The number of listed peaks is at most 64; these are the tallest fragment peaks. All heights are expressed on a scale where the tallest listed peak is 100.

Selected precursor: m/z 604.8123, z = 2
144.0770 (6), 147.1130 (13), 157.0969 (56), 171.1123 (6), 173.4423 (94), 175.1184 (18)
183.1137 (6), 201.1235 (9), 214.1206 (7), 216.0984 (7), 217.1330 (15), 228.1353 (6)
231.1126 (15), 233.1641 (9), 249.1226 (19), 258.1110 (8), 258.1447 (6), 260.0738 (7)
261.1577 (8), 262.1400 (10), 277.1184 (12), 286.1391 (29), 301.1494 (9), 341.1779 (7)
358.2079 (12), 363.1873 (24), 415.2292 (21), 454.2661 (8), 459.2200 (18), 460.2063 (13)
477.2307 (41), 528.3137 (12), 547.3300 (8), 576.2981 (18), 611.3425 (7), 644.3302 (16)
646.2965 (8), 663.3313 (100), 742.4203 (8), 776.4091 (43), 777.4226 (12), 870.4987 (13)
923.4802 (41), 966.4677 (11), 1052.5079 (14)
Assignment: GVEFISVNTDK [0.99]
Chemical formula: C53H85N13O19; Error: +1.3 ppm; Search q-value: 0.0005; Taxon: Clostridioides difficile; Observed mass: 1207.610 Da
Assignments: 147.1130 is y1, 157.0969 is b2, 183.1137 is internal-IS-H2O, 201.1235 is internal-IS, 214.1206 is internal-VN, 216.0984 is internal-NT, 233.1641 is internal-FI-CO, 249.1226 is internal-EF-CO, 258.1447 is a3, 261.1577 is internal-FI, 262.1400 is y2, 277.1184 is internal-EF, 286.1391 is b3, 301.1494 is internal-SVN, 363.1873 is y3, 459.2200 is y4-H2O, 460.2063 is y4-NH3, 477.2307 is y4, 576.2981 is y5, 646.2965 is y6-NH3, 663.3313 is y6, 776.4091 is y7, 923.4802 is y8

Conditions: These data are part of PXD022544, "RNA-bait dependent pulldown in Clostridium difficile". Sample: Clostridioides difficile 630. Experimental condition: strain: 630; material: cell lysate; extract: RNA-bait pull-down eluate (streptavidin beads). The enzyme used for digestion was trypsin. The spectra come from Orbitrap Fusion, and fragmentation was by HCD.